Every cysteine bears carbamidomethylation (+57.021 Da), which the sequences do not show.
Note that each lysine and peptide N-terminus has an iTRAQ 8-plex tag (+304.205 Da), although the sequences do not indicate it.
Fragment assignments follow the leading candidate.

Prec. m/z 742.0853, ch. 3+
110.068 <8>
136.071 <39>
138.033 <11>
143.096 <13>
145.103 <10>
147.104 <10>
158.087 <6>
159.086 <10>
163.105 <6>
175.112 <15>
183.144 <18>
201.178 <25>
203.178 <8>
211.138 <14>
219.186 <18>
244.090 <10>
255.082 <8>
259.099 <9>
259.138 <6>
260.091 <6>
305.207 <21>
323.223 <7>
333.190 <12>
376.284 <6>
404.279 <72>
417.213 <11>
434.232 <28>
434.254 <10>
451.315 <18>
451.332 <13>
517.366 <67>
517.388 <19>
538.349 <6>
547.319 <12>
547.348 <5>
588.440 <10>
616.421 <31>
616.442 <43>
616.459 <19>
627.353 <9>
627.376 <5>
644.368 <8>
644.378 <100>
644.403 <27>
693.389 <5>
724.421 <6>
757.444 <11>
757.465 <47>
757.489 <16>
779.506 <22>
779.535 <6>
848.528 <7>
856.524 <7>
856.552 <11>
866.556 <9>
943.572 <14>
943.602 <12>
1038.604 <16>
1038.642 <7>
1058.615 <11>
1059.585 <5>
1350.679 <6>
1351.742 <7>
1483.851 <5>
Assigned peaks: 333.190 [y3], 434.232 [y4], 547.319 [y5], 644.368 [y6], 757.465 [y7], 856.524 [y8], 943.572 [y9], 404.279 [b1], 517.366 [b2], 616.442 [b3], 779.506 [b4], 259.138 [y2-NH3], 417.213 [y4-NH3], 627.353 [y6-NH3], 848.528 [b5-H2O], 1350.679 [b10-H2O], 376.284 [a1], 588.440 [a3]
Candidate: VLVYSGDQDSVLPLTGTR (prob. 0.99)
Chemical formula: C91[13C]7H162N25[15N]O32 | Error: +12.9 ppm | Bond coverage: 11 of 17 | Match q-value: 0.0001 | Observed mass: 2223.234 Da

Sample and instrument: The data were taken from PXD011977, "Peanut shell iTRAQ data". Taxonomy: Arachis hypogaea. Sample details: run type: fraction series; material: shell; extract: high-pH reversed-phase peptide fraction; itraq channels: mixed treatment conditions. Proteins were proteolysed with trypsin. The spectra were recorded on TripleTOF 5600.